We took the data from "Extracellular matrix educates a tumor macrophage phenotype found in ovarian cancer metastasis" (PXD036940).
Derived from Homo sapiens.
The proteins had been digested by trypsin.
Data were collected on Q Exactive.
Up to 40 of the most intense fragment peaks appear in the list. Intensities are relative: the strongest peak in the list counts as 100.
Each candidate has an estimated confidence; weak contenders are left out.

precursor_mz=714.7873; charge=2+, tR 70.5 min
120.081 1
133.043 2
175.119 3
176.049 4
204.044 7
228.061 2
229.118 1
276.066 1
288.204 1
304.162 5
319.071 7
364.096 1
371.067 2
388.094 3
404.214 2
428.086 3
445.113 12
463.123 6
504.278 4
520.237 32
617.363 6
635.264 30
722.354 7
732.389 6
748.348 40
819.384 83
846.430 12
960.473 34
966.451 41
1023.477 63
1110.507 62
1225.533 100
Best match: [Carbamyl]-C[Carbamidomethyl]DSGFALDSEER (prob. 90%)
Chemical formula: C56H85N17O25S
Monoisotopic mass: 1427.5623 Da
Precursor error: -1.6 ppm
Bonds covered: 10 of 11
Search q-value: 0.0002
Protein match: Fibrillin-1 (FBN1, P35555)
Residues: 1055-1066
Fragment annotation:
120.081 1 immonium F
133.043 2 immonium C(cam)
175.119 3 y1
176.049 4 a1
204.044 7 b1
228.061 2 unassigned
229.118 1 int. LD
276.066 1 unassigned
288.204 1 unassigned
304.162 5 y2
319.071 7 b2
364.096 1 unassigned
371.067 2 unassigned
388.094 3 b3-H2O
404.214 2 unassigned
428.086 3 unassigned
445.113 12 b4-H2O
463.123 6 b4
504.278 4 unassigned
520.237 32 y4
617.363 6 unassigned
635.264 30 y5
722.354 7 unassigned
732.389 6 unassigned
748.348 40 y6
819.384 83 y7
846.430 12 unassigned
960.473 34 unassigned
966.451 41 y8
1023.477 63 y9
1110.507 62 y10
1225.533 100 y11